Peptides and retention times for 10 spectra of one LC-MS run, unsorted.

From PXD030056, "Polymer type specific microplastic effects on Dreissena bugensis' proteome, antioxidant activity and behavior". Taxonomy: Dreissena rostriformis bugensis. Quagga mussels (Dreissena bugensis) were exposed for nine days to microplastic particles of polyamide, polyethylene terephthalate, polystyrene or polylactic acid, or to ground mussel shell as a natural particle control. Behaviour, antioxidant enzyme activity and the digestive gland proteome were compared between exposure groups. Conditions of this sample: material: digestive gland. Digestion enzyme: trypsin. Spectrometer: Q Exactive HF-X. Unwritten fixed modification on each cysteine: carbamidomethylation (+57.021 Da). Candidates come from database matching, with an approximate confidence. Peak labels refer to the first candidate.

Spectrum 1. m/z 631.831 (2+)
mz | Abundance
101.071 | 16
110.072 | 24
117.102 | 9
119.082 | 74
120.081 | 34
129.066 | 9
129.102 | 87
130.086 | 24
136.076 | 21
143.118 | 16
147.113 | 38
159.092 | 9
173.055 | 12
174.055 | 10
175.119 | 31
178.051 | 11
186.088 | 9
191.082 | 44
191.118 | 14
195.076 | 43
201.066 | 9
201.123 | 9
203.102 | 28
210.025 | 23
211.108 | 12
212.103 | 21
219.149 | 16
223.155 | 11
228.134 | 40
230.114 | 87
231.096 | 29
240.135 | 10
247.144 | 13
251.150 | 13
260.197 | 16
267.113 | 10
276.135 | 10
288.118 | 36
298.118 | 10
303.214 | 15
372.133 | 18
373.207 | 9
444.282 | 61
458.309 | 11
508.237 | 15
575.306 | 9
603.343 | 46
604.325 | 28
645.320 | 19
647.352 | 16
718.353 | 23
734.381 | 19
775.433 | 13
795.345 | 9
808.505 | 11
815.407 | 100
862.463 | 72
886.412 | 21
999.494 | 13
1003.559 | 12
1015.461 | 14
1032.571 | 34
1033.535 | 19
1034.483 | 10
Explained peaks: 175.12 y1 +R | 458.31 y4 +VIA | 775.43 y7 +TTD | 862.46 y8 +S | 1032.57 y10 +GI | 231.10 b2 +TE | 288.12 b3 +G | 886.41 b9-H2O | 999.49 b10-H2O | 203.10 a2
Candidate: TEGISTTDVIAR
Reliability: very high, 99%
Eluted at 68.9 min

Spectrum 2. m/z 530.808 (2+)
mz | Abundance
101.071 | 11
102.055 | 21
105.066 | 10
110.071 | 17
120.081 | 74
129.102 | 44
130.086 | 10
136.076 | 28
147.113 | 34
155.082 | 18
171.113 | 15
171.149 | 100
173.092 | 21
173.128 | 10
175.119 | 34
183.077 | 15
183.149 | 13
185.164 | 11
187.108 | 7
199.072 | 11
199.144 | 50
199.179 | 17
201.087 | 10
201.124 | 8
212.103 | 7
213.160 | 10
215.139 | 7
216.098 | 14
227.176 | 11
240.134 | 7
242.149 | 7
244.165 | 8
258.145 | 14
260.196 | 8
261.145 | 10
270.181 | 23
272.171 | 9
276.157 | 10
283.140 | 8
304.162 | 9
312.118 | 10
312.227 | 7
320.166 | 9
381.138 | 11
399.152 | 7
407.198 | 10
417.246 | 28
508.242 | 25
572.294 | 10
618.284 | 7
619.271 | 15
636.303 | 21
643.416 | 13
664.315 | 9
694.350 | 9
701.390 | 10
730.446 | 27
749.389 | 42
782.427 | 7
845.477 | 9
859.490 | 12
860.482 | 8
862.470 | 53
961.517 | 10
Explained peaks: 147.11 y1 +K | 276.16 y2 +E | 407.20 y3 +M | 508.24 y4 +T | 636.30 y5 +Q | 749.39 y6 +L | 862.47 y7 +I | 199.14 b2 +VV | 312.23 b3 +I | 129.10 y1-H2O | 130.09 y1-NH3 | 258.15 y2-H2O | 618.28 y5-H2O | 619.27 y5-NH3 | 171.15 a2 | 101.07 imm. Q | 102.06 imm. E
Candidate: VVILQTMEK
Reliability: very high, 99%
Eluted at 74.3 min

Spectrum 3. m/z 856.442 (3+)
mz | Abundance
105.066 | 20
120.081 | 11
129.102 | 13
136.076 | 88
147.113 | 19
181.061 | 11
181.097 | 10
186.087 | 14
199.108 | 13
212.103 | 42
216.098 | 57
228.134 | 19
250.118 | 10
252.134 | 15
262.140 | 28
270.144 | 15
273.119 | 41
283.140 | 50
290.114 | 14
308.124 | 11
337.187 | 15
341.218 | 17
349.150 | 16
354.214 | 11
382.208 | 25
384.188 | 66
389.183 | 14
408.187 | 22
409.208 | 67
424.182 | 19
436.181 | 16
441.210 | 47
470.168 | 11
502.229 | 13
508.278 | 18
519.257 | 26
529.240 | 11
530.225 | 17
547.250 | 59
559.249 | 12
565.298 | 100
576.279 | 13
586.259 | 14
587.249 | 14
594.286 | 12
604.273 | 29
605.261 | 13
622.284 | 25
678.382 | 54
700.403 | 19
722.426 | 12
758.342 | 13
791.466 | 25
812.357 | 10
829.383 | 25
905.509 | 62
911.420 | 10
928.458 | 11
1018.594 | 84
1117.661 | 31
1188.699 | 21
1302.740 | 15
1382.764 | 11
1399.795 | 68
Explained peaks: 147.11 y1 +K | 262.14 y2 +D | 409.21 y3 +F | 508.28 y4 +V | 565.30 y5 +G | 678.38 y6 +I | 791.47 y7 +L | 905.51 y8 +N | 1018.59 y9 +L | 1117.66 y10 +V | 1188.70 y11 +A | 1302.74 y12 +N | 1399.80 y13 +P | 700.40 y13^2 | 216.10 b2 +SQ | 273.12 b3 +G | 436.18 b4 +Y | 622.28 b6 +SV | 129.10 y1-H2O | 1382.76 y13-NH3 | 604.27 b6-H2O | 605.26 b6-NH3 | 408.19 a4 | 594.29 a6 | 181.10 int(PT-H2O) | 186.09 int(QG) | 199.11 int(PT) | 212.10 int(PN) | 228.13 int(LN) | 252.13 int(PTA-H2O) | 270.14 int(PTA) | 283.14 int(PNA) | 290.11 int(GYS-H2O) | 308.12 int(GYS) | 341.22 int(LNL) | 349.15 int(QGY) | 382.21 int(PNAV) | 384.19 int(PTAN) | 547.25 int(PTANY) | 120.08 imm. F | 136.08 imm. Y
Candidate: SQGYSVPTANYPNAVLNLIGVFDK
Reliability: very high, 99%
Eluted at 178.8 min

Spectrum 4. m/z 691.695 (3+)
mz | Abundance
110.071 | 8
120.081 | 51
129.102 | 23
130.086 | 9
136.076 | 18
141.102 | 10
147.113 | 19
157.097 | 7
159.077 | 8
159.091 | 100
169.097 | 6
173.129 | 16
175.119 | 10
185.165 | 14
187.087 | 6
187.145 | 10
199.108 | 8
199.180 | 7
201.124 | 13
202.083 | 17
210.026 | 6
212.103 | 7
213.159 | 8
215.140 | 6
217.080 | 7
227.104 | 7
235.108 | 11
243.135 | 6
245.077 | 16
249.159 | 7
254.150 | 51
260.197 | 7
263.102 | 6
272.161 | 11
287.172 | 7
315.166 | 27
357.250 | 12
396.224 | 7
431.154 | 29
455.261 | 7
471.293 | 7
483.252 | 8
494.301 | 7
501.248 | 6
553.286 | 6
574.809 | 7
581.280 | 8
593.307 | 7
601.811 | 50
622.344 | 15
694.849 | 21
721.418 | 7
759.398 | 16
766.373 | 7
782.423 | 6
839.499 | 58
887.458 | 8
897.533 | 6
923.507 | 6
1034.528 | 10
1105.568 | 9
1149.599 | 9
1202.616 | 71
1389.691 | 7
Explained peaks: 147.11 y1 +K | 260.20 y2 +L | 622.34 y6 | 759.40 y7 +H | 887.46 y8 +Q | 1034.53 y9 +F | 1105.57 y10 +A | 553.29 y10^2 | 1202.62 y11 +P | 601.81 y11^2 | 694.85 y12^2 +W | 159.08 b2 +AS | 272.16 b3 +L | 129.10 y1-H2O | 130.09 y1-NH3 | 254.15 b3-H2O | 141.10 int(PA-CO) | 169.10 int(PA) | 173.13 int(SL-CO) | 185.17 int(LV-CO) | 201.12 int(SL) | 202.08 int(NS) | 213.16 int(LV) | 315.17 int(NSL) | 501.25 int(NSLW) | 581.28 int(PAFQH) | 110.07 imm. H | 120.08 imm. F | 159.09 imm. W
Candidate: ASLVNSLWPAFQHTSSSLK
Reliability: very high, 99%
Eluted at 118.8 min

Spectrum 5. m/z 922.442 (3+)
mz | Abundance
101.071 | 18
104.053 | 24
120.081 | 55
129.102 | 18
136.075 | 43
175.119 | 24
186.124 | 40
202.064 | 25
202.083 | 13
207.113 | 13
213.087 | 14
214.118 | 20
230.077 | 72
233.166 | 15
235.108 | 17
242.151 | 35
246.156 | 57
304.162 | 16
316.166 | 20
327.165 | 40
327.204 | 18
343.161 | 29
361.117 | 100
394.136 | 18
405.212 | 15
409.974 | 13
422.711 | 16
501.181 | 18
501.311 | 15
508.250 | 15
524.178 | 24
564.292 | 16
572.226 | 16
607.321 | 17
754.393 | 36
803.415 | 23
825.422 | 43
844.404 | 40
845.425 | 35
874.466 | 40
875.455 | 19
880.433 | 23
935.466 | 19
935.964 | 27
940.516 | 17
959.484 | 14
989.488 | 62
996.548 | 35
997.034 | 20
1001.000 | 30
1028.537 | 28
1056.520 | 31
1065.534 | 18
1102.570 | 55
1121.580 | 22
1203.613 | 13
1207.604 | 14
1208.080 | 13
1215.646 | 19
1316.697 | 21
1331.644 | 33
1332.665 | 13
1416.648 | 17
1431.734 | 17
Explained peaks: 175.12 y1 +R | 304.16 y2 +E | 803.42 y6 | 874.47 y7 +A | 989.49 y8 +D | 1102.57 y9 +I | 1215.65 y10 +L | 1316.70 y11 +T | 1431.73 y12 +D | 880.43 y15^2 +AEQ | 1001.00 y17^2 +LQ | 1121.58 y19^2 +LQ | 230.08 b2 +ND | 361.12 b3 +M | 524.18 b4 +Y | 935.47 y16-H2O^2 | 935.96 y16-NH3^2 | 1056.52 y18-NH3^2 | 202.08 a2 | 242.15 int(LQ) | 405.21 int(YLQ) | 101.07 imm. Q | 104.05 imm. M | 136.08 imm. Y
Candidate: NDMYLQLQAEQDTLIDAEEKIER
Reliability: high, 90%
Eluted at 137.2 min

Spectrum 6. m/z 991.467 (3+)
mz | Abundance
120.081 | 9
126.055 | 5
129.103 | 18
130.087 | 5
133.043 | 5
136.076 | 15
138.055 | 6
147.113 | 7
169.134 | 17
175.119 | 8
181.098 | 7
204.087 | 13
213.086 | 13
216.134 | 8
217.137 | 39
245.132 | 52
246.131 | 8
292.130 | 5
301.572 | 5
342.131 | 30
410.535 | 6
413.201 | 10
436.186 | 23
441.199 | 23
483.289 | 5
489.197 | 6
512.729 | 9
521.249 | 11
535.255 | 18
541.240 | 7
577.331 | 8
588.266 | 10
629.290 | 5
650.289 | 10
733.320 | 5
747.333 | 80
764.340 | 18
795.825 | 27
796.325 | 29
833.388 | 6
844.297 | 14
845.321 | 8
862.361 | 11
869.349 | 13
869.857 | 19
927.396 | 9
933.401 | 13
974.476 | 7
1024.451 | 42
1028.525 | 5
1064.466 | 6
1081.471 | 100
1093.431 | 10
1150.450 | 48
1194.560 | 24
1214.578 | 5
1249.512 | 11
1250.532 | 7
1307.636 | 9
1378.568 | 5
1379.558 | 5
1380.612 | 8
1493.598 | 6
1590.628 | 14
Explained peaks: 175.12 y1 +R | 521.25 y4 +SCV | 650.29 y5 +E | 764.34 y6 +N | 927.40 y7 +Y | 1024.45 y8 +P | 512.73 y8^2 | 1081.47 y9 +G | 541.24 y9^2 | 1194.56 y10 +I | 1307.64 y11 +L | 216.13 b2 +SK | 483.29 b5 +APV | 1028.53 b10 | 1214.58 b12 +GE | 133.04 imm. C(cam) | 136.08 imm. Y
Candidate: SKAPVSTDELGEQYCLIGPYNESCVR
Reliability: very high, 99%
Probable co-eluting peptide: IMFPDEVGCADPDVCEK/2 at m/z 991.42, with 147.11 y1 | 245.13 b2 | 436.19 y3 | 535.26 y4 | 733.32 b6 | 747.33 y6 | 862.36 y7 | 933.40 y8 | 1093.43 y9 | 1150.45 y10 | 1249.51 y11 | 1378.57 y12
Eluted at 100.4 min

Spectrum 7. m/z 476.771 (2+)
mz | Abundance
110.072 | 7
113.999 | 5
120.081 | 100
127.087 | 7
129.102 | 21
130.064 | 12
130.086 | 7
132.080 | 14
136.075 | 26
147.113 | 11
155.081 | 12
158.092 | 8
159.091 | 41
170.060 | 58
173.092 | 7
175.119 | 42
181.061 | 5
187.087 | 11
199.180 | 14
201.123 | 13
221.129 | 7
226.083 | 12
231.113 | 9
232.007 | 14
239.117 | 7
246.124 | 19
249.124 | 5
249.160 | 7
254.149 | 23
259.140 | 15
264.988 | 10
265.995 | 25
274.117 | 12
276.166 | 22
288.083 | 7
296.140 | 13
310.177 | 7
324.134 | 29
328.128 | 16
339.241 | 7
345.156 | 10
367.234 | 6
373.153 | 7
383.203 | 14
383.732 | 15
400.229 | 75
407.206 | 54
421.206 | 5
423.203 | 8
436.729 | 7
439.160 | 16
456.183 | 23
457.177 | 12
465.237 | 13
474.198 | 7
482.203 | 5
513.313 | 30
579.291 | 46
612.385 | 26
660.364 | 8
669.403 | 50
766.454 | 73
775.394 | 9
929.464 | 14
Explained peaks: 175.12 y1 +R | 400.23 y4 +PAG | 612.39 y6 +IV | 669.40 y7 +G | 766.45 y8 +P | 383.73 y8^2 | 158.09 y1-NH3 | 383.20 y4-NH3 | 367.23 int(PGIV) | 159.09 imm. W
Candidate: WPGIVPAGR
Reliability: high, 90%
Lower-ranked matches: WPGVIPAGR (very low, 5%)
The peaks leave doubt about the order of one residue pair.
Eluted at 83.0 min

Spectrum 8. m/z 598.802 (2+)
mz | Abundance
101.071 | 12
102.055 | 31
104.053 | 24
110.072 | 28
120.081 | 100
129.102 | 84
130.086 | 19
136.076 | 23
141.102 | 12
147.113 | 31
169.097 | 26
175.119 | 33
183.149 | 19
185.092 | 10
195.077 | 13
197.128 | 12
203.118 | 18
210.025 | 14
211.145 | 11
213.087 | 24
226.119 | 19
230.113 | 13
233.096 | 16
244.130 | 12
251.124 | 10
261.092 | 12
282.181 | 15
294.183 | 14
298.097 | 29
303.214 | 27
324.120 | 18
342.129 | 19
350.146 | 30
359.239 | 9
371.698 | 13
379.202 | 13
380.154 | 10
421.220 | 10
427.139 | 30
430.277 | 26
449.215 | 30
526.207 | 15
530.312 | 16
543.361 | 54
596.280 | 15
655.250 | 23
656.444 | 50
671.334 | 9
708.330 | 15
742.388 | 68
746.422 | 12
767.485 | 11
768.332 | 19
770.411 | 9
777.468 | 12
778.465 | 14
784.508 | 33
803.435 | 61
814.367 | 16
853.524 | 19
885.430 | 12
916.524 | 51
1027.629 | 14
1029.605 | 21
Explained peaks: 147.11 y1 +K | 294.18 y2 +F | 530.31 y4 +HV | 742.39 y6 +PD | 371.70 y6^2 | 213.09 b2 +(pyro)-QT | 342.13 b3 +E | 129.10 y1-H2O | 130.09 y1-NH3 | 195.08 b2-H2O | 324.12 b3-H2O | 185.09 a2 | 350.15 int(PDH) | 449.22 int(PDHV) | 596.28 int(PDHVF) | 101.07 imm. Q | 102.06 imm. E | 110.07 imm. H | 120.08 imm. F
Candidate: (pyro)-QTEIPDHVFK
Reliability: very high, 99%
Probable co-eluting peptide: KEDQVAVDKQILAAIR/3 at m/z 599.68, with 175.12 y1 | 359.24 y3 | 430.28 y4 | 543.36 y5 | 656.44 y6 | 671.33 b6 | 784.51 y7 | 885.43 b8 | 1027.63 y9
Eluted at 84.0 min

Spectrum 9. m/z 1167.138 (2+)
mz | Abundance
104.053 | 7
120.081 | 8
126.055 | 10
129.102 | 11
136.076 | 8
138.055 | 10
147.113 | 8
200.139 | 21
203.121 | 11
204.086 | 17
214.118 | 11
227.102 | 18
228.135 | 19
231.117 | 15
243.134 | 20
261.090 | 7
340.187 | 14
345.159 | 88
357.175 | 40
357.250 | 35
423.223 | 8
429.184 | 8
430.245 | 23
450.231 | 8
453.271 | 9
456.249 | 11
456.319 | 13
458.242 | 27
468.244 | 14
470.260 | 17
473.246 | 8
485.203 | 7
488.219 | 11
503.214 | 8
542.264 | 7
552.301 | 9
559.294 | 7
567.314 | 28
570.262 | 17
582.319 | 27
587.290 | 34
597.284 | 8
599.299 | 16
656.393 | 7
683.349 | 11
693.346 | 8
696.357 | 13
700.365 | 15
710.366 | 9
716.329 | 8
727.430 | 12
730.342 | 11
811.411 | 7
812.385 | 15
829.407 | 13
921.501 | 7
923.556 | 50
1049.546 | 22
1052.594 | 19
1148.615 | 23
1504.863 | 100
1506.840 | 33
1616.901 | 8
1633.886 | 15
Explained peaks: 147.11 y1 +K | 357.25 y3 +PL | 456.32 y4 +V | 656.39 y6 +AE | 727.43 y7 +A | 923.56 y9 +PV | 1052.59 y10 +E | 1504.86 y14 | 1633.89 y15 +E | 231.12 b2 +MV | 345.16 b3 +N | 458.24 b4 +I | 587.29 b5 +E | 700.37 b6 +L | 829.41 b7 +E | 129.10 y1-H2O | 1616.90 y15-NH3 | 570.26 b5-NH3 | 683.35 b6-NH3 | 811.41 b7-H2O | 812.39 b7-NH3 | 203.12 a2 | 430.25 a4 | 559.29 a5 | 200.14 int(NI-CO) | 214.12 int(VN) | 227.10 int(EP) | 228.14 int(NI) | 243.13 int(IE) | 340.19 int(LEP) | 357.18 int(NIE) | 453.27 int(PEII) | 468.24 int(PVAAE) | 470.26 int(NIEL) | 567.31 int(PVAAEV) | 104.05 imm. M
Candidate: MVNIELEPEIIEPVAAEVPLK
Reliability: very high, 99%
Eluted at 154.5 min

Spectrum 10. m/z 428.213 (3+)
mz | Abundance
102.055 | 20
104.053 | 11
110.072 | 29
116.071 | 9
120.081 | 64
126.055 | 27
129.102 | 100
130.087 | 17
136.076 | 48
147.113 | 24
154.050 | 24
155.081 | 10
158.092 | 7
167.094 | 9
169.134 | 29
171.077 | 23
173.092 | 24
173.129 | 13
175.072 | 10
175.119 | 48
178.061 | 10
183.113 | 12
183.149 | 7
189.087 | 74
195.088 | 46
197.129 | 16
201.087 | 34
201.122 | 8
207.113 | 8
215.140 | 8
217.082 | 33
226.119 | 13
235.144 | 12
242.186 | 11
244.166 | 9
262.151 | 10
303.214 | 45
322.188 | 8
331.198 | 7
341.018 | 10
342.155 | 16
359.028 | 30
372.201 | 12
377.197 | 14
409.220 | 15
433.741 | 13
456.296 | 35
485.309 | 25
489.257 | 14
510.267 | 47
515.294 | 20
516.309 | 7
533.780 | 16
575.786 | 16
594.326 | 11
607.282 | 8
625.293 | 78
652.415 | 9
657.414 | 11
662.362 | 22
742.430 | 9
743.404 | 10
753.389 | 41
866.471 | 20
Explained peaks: 175.12 y1 +R | 262.15 y2 +S | 409.22 y3 +F | 510.27 y4 +T | 625.29 y5 +D | 753.39 y6 +K | 377.20 y6^2 | 866.47 y7 +L | 433.74 y7^2 | 533.78 y9^2 +AE | 217.08 b2 +SE | 158.09 y1-NH3 | 607.28 y5-H2O | 489.26 y8-H2O^2 | 189.09 a2 | 102.06 imm. E | 120.08 imm. F
Candidate: SEAELKDTFSR
Reliability: very high, 99%
Eluted at 52.2 min